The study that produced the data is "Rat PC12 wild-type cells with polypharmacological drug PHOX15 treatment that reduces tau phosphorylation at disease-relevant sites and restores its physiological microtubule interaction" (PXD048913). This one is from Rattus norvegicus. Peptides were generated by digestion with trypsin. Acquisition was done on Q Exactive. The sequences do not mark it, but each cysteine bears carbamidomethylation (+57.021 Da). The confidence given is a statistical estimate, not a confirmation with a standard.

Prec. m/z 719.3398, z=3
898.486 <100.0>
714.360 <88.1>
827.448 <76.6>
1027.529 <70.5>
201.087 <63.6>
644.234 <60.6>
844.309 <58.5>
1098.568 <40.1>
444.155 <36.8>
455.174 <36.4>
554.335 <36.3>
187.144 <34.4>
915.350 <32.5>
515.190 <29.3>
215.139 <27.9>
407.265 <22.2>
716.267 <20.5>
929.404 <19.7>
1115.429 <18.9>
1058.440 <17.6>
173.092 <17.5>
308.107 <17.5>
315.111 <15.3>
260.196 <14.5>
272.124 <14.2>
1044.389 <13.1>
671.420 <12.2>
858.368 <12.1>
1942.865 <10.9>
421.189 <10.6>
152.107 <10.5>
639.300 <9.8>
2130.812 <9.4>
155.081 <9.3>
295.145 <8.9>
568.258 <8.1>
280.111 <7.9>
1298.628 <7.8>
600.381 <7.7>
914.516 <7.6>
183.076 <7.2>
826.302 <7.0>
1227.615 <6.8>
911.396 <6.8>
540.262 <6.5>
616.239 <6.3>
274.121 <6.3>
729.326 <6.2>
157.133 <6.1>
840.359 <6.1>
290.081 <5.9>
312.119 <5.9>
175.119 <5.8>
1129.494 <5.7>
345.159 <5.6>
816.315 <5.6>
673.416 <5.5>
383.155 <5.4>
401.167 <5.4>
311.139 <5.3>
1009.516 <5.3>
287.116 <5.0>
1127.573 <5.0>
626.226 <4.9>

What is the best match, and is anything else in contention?
LTPGCEAEAEAEAICFFIK 99%

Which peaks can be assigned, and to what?
155.08 int PG; 173.09 int EA-CO; 183.08 int EA-H2O; 187.14 a2; 201.09 int EA; 215.14 b2; 260.20 y2; 272.12 int AEA; 274.12 int IC; 280.11 int CF-CO; 290.08 int CE; 295.15 int FF; 308.11 int CF; 315.11 int PGC; 345.16 int AIC; 401.17 int EAEA; 407.27 y3; 421.19 int ICF; 444.16 int PGCE; 455.17 int CFF; 515.19 int PGCEA; 554.34 y4; 568.26 int ICFF; 644.23 int PGCEAE; 714.36 y5; 729.33 b7; 827.45 y6; 840.36 b8-H2O; 858.37 b8; 898.49 y7; 911.40 b9-H2O; 929.40 b9; 1009.52 y8-H2O; 1027.53 y8; 1058.44 b10; 1098.57 y9; 1129.49 b11; 1227.62 y10

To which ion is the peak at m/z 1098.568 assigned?
m/z 1098.568 = y9; the last 9 residues (AEAICFFIK), charge 1+.